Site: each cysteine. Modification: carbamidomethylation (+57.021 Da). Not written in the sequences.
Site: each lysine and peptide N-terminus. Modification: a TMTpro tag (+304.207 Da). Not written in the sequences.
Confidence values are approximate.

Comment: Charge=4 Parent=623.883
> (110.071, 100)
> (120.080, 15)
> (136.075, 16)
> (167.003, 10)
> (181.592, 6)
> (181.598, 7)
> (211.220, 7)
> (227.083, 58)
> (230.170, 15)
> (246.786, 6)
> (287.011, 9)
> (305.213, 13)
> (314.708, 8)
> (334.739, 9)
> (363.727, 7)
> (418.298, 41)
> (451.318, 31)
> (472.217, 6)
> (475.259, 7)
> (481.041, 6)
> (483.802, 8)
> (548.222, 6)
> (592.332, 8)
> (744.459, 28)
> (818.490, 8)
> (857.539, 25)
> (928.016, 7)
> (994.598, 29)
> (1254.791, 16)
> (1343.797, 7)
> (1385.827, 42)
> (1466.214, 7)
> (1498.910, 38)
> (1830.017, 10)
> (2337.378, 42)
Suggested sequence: LPTQLHLMEELKK
Assignment confidence: confident, 99%
Modified residues: only the fixed ones
Elemental formula: C95[13C]21H197N21[15N]6O29S
Share of listed intensity explained: 56%
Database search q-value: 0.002
Annotation: 110.07 (Imm-H) | 305.21 (intact tag) | 418.30 (b(1)+) | 451.32 (y(1)+) | 744.46 (b(4)+) | 818.49 (y(8)++) | 857.54 (b(5)+) | 994.60 (b(6)+) | 1254.79 (y(5)+) | 1385.83 (y(6)+) | 1498.91 (y(7)+)

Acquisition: Protease: trypsin. What were the spectra measured on? Orbitrap Exploris 480. Processing: isotope clusters collapsed and converted to charge 1; other peaks left as measured.